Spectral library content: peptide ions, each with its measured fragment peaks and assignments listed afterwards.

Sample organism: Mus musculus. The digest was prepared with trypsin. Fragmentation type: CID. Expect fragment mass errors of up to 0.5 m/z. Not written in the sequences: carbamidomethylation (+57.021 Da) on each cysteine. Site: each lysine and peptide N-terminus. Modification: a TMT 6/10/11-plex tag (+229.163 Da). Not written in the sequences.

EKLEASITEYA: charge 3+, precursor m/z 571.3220
253.07 8 y2
254.02 2
481.41 13
482.96 2 y4
487.35 10
515.06 1
527.10 1
532.55 4
535.86 2
541.73 100
543.00 1
558.76 2
559.51 1
562.45 1
565.30 7 precursor-H2O^3+
615.46 9 b7^2+
665.88 5 b8^2+
730.15 37
730.87 54 b9^2+
812.20 7 b10^2+
Assignment confidence: high, 99%